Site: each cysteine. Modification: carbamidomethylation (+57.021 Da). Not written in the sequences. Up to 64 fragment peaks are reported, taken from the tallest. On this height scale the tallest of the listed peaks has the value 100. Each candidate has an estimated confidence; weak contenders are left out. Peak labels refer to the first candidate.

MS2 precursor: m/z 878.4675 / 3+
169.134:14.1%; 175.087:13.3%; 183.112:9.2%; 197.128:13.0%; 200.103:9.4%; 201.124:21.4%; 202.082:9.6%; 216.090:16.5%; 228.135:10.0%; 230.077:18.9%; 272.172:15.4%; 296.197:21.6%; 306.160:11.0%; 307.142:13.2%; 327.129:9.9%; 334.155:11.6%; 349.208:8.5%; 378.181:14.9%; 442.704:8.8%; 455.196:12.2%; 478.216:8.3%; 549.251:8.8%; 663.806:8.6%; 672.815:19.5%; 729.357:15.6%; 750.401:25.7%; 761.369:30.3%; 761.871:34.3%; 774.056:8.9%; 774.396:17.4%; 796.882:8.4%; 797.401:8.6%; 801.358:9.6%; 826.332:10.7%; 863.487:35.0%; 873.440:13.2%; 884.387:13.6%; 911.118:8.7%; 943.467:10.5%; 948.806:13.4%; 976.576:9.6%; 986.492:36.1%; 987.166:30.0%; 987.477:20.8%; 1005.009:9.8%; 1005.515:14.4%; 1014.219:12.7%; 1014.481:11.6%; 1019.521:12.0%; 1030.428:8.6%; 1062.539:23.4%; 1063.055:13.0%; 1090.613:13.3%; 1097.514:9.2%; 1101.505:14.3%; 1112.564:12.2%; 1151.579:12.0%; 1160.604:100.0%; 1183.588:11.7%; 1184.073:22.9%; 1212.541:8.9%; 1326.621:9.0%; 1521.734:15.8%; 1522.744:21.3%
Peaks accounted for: 349.208 y3 +TTK | 750.401 y7 | 863.487 y8 +I | 976.576 y9 +I | 1090.613 y10 +N | 1005.009 y18²⁺ | 1062.539 y19²⁺ +D | 1160.604 y21²⁺ +PV | 201.124 b2 +IS | 1151.579 y21-H2O²⁺ | 183.112 b2-H2O | 296.197 b3-H2O | 1005.515 y18²⁺ isotope
Candidate peptides:
1. ISIPVDTSNRDTMLNIINSSITTK, probable, 90%
Mods: none | Molecular formula: C111H193N31O40S | Share of listed intensity explained: 30% | Taxon: Bos taurus | Precursor neutral mass: 2632.381 Da | Residues whose order the peaks leave open: I1-S2, P4-V5, T7-L14, N18-I21, T22-K24

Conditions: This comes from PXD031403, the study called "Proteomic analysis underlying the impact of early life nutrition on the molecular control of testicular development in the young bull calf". Taxonomy: Bos taurus. Sample conditions: material: testes parenchyma. The protease used was trypsin. Run on Q Exactive, fragmented with HCD.